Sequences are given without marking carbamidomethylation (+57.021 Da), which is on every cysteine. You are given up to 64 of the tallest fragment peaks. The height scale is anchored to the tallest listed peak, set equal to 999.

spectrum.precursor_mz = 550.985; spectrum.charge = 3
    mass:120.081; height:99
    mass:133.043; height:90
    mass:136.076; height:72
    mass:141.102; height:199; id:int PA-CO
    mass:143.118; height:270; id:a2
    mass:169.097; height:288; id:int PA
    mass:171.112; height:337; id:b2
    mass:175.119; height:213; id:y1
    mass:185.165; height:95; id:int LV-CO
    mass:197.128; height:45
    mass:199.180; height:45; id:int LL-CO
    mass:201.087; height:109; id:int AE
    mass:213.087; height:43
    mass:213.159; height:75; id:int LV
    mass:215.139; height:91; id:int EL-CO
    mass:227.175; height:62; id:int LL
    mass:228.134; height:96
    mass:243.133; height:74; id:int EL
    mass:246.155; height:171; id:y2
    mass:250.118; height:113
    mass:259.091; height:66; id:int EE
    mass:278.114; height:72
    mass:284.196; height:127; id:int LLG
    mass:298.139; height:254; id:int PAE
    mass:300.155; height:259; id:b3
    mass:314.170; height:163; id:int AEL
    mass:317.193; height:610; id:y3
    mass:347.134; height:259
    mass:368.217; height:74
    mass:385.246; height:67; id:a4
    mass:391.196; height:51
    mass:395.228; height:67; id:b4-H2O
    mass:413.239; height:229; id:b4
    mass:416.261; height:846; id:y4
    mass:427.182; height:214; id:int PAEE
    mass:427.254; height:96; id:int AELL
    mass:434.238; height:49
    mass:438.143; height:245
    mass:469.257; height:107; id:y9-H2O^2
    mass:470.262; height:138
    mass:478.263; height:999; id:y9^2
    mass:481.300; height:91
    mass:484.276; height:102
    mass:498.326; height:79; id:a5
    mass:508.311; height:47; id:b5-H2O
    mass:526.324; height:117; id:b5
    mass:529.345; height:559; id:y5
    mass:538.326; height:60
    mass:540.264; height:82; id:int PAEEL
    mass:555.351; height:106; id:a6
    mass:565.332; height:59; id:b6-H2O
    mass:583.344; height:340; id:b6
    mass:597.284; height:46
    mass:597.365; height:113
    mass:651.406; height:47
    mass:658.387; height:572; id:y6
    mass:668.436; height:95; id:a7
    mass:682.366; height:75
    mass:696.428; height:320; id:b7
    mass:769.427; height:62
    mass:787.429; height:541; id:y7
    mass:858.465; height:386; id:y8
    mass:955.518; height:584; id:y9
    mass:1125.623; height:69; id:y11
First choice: VAELLGLPAEELVAAR (0.99)
Elemental formula: C74H127N19O23 | Theoretical neutral mass: 1649.9352 Da | Intensity explained: 83% | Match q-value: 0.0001 | Measured neutral mass: 1649.933 Da | Order not shown by the fragments: V1-A2

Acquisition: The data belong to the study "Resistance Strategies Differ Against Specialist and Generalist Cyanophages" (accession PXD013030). Sample conditions: organism: Synechococcus; treatment: uninfected. For digestion, trypsin was used. How were the spectra acquired? On Q Exactive, using HCD.